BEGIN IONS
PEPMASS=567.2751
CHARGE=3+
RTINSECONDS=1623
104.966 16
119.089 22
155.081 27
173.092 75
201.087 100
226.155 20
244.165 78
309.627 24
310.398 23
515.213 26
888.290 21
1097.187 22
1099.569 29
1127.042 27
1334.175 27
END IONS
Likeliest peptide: AEAEAEPKTEAEAEPK - 60%; something else - 40%
Annotation: 173.092 [a2]; 201.087 [b2]; 226.155 [y2-H2O]; 244.165 [y2]; 1099.569 [y10]

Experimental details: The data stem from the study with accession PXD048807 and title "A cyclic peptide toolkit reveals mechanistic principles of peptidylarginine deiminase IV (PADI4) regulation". Sampled organism(s): Mus musculus. Recorded for this sample: strain: E14 mouse embryonic stem cells; material: cell lysate; genotype: stable expression of human PADI4; extract: cyclic peptide pull-down. Proteins were digested with trypsin. Instrument = Q Exactive; fragmentation = HCD.